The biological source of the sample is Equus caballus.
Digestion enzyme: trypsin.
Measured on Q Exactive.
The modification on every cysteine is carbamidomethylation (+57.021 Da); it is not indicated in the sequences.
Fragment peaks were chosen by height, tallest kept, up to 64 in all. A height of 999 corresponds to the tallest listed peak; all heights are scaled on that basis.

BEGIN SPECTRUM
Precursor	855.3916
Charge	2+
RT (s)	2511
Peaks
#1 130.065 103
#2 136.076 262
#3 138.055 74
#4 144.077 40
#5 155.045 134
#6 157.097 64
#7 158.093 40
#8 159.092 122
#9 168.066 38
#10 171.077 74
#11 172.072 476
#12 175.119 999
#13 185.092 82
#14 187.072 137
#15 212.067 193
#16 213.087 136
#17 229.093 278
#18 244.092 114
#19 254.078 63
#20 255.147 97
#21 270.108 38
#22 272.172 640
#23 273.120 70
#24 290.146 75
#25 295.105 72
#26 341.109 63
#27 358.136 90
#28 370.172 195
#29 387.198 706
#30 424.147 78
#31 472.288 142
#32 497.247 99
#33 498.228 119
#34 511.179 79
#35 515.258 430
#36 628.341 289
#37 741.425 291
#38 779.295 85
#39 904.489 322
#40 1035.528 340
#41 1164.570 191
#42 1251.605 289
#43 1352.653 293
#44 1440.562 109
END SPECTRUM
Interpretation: NGGETSEMYLIQPDR - 0.99
Calculated mass: 1708.7726 Da
Precursor mass error: -2.3 ppm
Intensity explained: 78%
Backbone bonds with an ion: 13 of 14
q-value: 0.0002
Source protein: Fibrinogen beta chain (FGB, F6PH38)
Species: Equus caballus
Neutral mass: 1708.769 Da
Order not fixed by the main ion series: N1-G2
Fragment matches: {"y1": 175.119, "y2": 290.146, "y3": 387.198, "y4": 515.258, "y5": 628.341, "y6": 741.425, "y7": 904.489, "y8": 1035.528, "y9": 1164.570, "y10": 1251.605, "y11": 1352.653, "b2": 172.072, "b3": 229.093, "b4": 358.136, "y1-NH3": 158.093, "y2-NH3": 273.120, "y3-NH3": 370.172, "y4-H2O": 497.247, "y4-NH3": 498.228, "b2-NH3": 155.045, "b3-NH3": 212.067, "b4-NH3": 341.109, "a2": 144.077, "int PD-CO": 185.092, "int GE": 187.072, "int PD": 213.087, "int GGE": 244.092, "immonium Y": 136.076}